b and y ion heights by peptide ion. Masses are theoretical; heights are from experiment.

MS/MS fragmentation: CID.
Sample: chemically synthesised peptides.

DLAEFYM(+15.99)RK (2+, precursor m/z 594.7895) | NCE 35
229.118	31	b2
300.155	16	b3
303.214	12	y2
307.160	2	y4++
380.694	11	y5++
429.198	24	b4
445.215	27	y6++
450.249	12	y3
480.734	89	y7++
521.737	10	b8++
537.276	83	y8++
576.266	100	b5
613.313	22	y4
739.330	6	b6
760.381	61	y5
886.365	3	b7
889.424	29	y6
960.461	24	y7
1042.466	33	b8
1073.545	1	y8

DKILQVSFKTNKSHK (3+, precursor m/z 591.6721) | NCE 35
179.110	1	b3++
186.106	1	y3++
244.129	12	b2
250.153	1	y4++
284.172	2	y2
307.174	1	y5++
349.216	3	b6++
357.213	16	b3
371.204	4	y3
392.732	2	b7++
421.746	1	y7++
466.266	2	b8++
470.297	8	b4
495.280	4	y8++
530.313	6	b9++
538.796	12	y9++
598.356	3	b5
613.342	3	y5
637.859	3	b11++
652.359	14	y11++
697.424	9	b6
701.906	15	b12++
708.902	85	y12++
714.389	11	y6
745.422	5	b13++
765.444	100	y13++
784.456	6	b7
813.952	30	b14++
829.491	2	y14++
842.484	3	y7
931.525	3	b8
989.553	1	y8
1059.620	2	b9
1076.585	1	y9
1160.667	1	b10
1175.653	1	y10
1274.710	1	b11
1402.805	1	b12

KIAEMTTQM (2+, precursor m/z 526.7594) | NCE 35
150.058	4	y1
221.637	1	b4++
242.186	4	b2
278.117	17	y2
287.157	1	b5++
313.223	14	b3
337.681	1	b6++
379.165	29	y3
388.205	4	b7++
442.266	38	b4
452.234	18	b8++
480.212	47	y4
573.307	69	b5
611.253	34	y5
674.354	41	b6
740.295	18	y6
775.402	43	b7
811.332	10	y7
903.460	100	b8
924.417	1	y8

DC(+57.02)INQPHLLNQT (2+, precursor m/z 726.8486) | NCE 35
248.124	4	y2
276.065	13	b2
362.167	8	y3
363.201	1	y6++
389.149	13	b3
433.185	1	b7++
475.251	3	y4
489.727	1	b8++
503.192	13	b4
546.269	1	b9++
588.335	3	y5
589.320	10	y10++
603.290	6	b10++
631.250	47	b5
667.320	100	b11++
669.335	11	y11++
822.447	90	y7
865.362	4	b7
950.505	21	y8
978.446	5	b8
1064.548	33	y9
1091.530	31	b9
1177.632	9	y10
1205.573	14	b10
1333.632	1	b11

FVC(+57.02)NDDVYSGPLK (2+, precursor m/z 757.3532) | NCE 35
247.144	4	b2
260.197	1	y2
357.250	3	y3
407.175	9	b3
414.271	10	y4
497.248	1	y9++
501.303	19	y5
521.218	2	b4
634.285	100	y11++
636.245	9	b5
664.366	31	y6
683.819	6	y12++
763.435	5	y7
850.340	6	b7
878.462	13	y8
993.489	11	y9
1013.403	5	b8
1100.435	4	b9
1107.532	24	y10
1157.457	1	b10
1254.510	1	b11
1267.562	31	y11
1366.631	1	y12
1367.594	3	b12

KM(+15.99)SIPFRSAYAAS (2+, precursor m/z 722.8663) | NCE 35
248.124	1	y3
276.138	2	b2
363.170	1	b3
363.182	1	y7++
411.187	1	y4
438.742	1	b7++
476.254	8	b4
482.225	1	y5
482.258	1	b8++
485.243	1	y9++
517.776	2	b9++
541.785	1	y10++
569.257	1	y6
573.307	1	b5
585.301	4	y11++
599.308	12	b10++
634.826	38	b11++
658.819	3	y12++
670.345	100	b12++
725.358	1	y7
872.426	2	y8
876.476	2	b7
963.508	1	b8
969.479	63	y9
1034.545	4	b9
1082.563	4	y10
1169.595	12	y11
1197.609	3	b10
1268.646	2	b11
1316.630	14	y12
1339.683	1	b12

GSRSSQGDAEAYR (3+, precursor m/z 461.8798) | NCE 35
145.061	1	b2
151.085	1	b3++
169.595	1	y2++
175.119	8	y1
194.601	1	b4++
205.113	1	y3++
238.117	1	b5++
269.635	4	y4++
301.162	4	b3
302.146	14	b6++
305.153	18	y5++
330.657	6	b7++
338.182	25	y2
362.667	10	y6++
388.170	43	b8++
388.194	43	b4
391.177	9	y7++
409.219	100	y3
423.689	43	b9++
455.207	9	y8++
475.226	7	b5
488.210	38	b10++
498.723	2	y9++
523.729	10	b11++
538.262	77	y4
542.239	2	y10++
603.284	20	b6
605.260	7	b12++
609.299	45	y5
620.289	6	y11++
660.306	9	b7
663.805	1	y12++
724.326	12	y6
775.333	12	b8
781.348	22	y7
846.370	5	b9
909.406	1	y8
975.413	1	b10
1046.450	1	b11

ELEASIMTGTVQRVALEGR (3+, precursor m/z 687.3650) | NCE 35
232.140	2	y2
237.637	1	y4++
243.134	3	b2
273.156	1	y5++
361.183	3	y3
372.177	2	b3
400.741	3	y7++
443.214	3	b4
464.770	4	y8++
474.267	13	y4
514.304	10	y9++
530.246	6	b5
545.304	19	y5
564.828	13	y10++
593.339	44	y11++
643.330	42	b6
643.862	42	y12++
644.373	37	y6
709.383	100	y13++
758.395	6	b14++
765.925	32	y14++
774.370	5	b7
800.474	10	y7
809.441	33	y15++
844.959	38	y16++
850.456	3	b16++
875.418	5	b8
909.481	33	y17++
914.977	4	b17++
928.532	6	y8
932.439	7	b9
943.488	6	b18++
966.023	8	y18++
1027.601	1	y9
1033.487	5	b10
1128.648	1	y10
1132.555	4	b11
1185.670	1	y11
1260.614	1	b12

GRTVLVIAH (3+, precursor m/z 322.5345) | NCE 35
114.061	1	y2++
156.077	53	y1
158.092	2	b3++
170.603	6	y3++
207.627	4	b4++
214.130	5	b2
220.137	25	y4++
227.114	12	y2
264.169	60	b5++
276.679	27	y5++
313.703	100	b6++
326.213	1	y6++
340.198	45	y3
370.245	12	b7++
376.737	4	y7++
405.763	23	b8++
414.246	30	b4
439.266	39	y4
454.787	24	y8++
527.330	17	b5
552.350	4	y5
626.398	2	b6
651.419	1	y6

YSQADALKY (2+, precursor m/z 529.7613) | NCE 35
182.081	38	y1
251.103	26	b2
305.166	1	y5++
310.176	70	y2
379.161	9	b3
404.714	19	y7++
423.260	15	y3
439.224	13	b8++
448.230	5	y8++
450.198	17	b4
494.297	25	y4
565.225	16	b5
609.324	42	y5
636.262	12	b6
680.361	71	y6
749.346	100	b7
808.420	73	y7
877.441	75	b8
895.452	26	y8

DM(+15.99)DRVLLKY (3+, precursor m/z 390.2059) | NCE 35
182.081	41	y1
212.134	1	y3++
263.070	10	b2
267.602	7	b4++
268.676	9	y4++
310.176	9	y2
317.137	13	b5++
318.210	3	y5++
373.679	22	b6++
396.261	5	y6++
423.260	50	y3
430.221	5	b7++
453.774	100	y7++
494.268	8	b8++
527.292	7	y8++
534.198	8	b4
536.344	29	y4
633.266	13	b5
635.413	3	y5
746.350	1	b6
859.434	3	b7

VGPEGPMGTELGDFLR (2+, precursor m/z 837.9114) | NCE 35
254.150	1	b3
288.203	1	y2
383.193	4	b4
435.271	8	y3
440.214	3	b5
537.267	1	b6
550.298	2	y4
607.320	12	y5
618.308	2	y11++
646.819	6	y12++
668.307	5	b7
711.340	1	y13++
720.404	10	y6
725.329	2	b8
759.867	100	y14++
788.377	23	y15++
826.376	1	b9
849.446	7	y7
950.494	7	y8
955.419	3	b10
1007.516	22	y9
1068.503	5	b11
1125.525	1	b12
1138.556	2	y10
1235.609	42	y11
1240.551	7	b13
1292.630	41	y12
1387.620	1	b14
1421.673	2	y13
1500.704	2	b15
1518.726	1	y14
1575.747	1	y15

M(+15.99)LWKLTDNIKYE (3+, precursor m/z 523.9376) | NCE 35
148.060	1	y1
220.113	1	y3++
261.127	13	b2
276.655	1	y4++
288.154	1	b4++
311.124	9	y2
333.676	3	y5++
344.696	1	b5++
391.190	3	y6++
395.220	12	b6++
439.219	25	y3
441.714	7	y7++
447.206	9	b3
452.733	20	b7++
498.256	5	y8++
509.755	11	b8++
552.303	18	y4
562.303	24	y9++
566.297	5	b9++
575.301	3	b4
630.344	4	b10++
655.343	100	y10++
666.346	19	y5
688.385	6	b5
711.876	19	b11++
711.885	19	y11++
781.373	14	y6
789.433	5	b6
882.420	3	y7
904.460	4	b7
995.504	3	y8
1018.503	3	b8
1123.599	1	y9
1131.587	2	b9
1259.682	1	b10

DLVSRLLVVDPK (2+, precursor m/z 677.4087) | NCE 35
229.118	1	b2
244.166	32	y2
328.187	1	b3
342.706	1	b6++
359.193	2	y3
392.252	1	y7++
399.248	1	b7++
415.219	1	b4
448.782	1	b8++
458.261	1	y4
470.303	1	y8++
513.819	1	y9++
557.329	2	y5
563.353	1	y10++
571.320	1	b5
604.356	1	b11++
619.895	6	y11++
670.413	1	y6
684.404	1	b6
783.497	1	y7
797.488	2	b7
896.556	3	b8
939.599	1	y8
995.625	9	b9
1026.631	1	y9
1110.652	100	b10
1125.699	1	y10
1207.704	1	b11
1238.783	1	y11